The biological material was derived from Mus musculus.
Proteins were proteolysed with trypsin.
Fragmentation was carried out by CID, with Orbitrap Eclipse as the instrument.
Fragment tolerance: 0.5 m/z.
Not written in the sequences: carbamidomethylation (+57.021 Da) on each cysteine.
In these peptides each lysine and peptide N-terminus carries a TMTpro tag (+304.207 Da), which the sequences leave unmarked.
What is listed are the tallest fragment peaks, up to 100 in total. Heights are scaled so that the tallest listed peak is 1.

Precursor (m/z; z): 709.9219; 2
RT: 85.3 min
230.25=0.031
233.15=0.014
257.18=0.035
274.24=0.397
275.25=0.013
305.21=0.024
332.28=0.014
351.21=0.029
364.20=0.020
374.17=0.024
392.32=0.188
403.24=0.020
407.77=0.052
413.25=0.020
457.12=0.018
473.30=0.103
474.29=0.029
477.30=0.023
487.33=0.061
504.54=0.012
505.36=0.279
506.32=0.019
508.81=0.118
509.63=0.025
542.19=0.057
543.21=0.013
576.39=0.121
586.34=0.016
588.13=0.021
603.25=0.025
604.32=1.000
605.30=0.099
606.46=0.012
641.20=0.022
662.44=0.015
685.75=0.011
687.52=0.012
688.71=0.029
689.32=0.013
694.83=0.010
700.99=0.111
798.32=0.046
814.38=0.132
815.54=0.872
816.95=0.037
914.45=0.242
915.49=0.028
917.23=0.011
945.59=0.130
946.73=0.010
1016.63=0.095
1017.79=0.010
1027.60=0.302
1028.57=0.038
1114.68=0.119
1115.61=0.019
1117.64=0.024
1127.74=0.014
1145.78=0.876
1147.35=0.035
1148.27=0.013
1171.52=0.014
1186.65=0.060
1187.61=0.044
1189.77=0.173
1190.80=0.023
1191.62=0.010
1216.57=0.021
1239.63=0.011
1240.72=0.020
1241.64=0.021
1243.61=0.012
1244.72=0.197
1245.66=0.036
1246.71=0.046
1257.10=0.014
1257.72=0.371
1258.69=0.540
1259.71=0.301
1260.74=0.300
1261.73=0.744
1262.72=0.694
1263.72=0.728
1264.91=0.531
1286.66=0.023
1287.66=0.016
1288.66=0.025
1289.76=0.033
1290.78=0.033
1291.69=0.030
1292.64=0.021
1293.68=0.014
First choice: SLVPLMAEVR
Confidence: very high
Elemental formula: C57[13C]7H112N14[15N]2O17S | Precursor mass error: +0.3 ppm | Protein match: Guanidino acid hydrolase, mitochondrial (Agmat, A2AS89) | Position in protein: 260-269 | Residues whose order the peaks leave open: P4-L5
Peak labels: y2 (274.24) | y3 (403.24) | y7 (815.54) | y8 (914.45) | y9 (1027.60) | b1 (392.32) | b2 (505.36) | b3 (604.32) | b5 (814.38) | b6 (945.59) | b7 (1016.63) | b8 (1145.78) | b9 (1244.72) | y2-NH3 (257.18) | b2-H2O (487.33) | a2 (477.30) | a3 (576.39) | a8 (1117.64) | precursor-H2O++ (700.99) | b2 13C (506.32) | y8 13C (915.49) | b6 13C (946.73) | b7 13C (1017.79) | y9 13C (1028.57) | b9 13C (1245.66)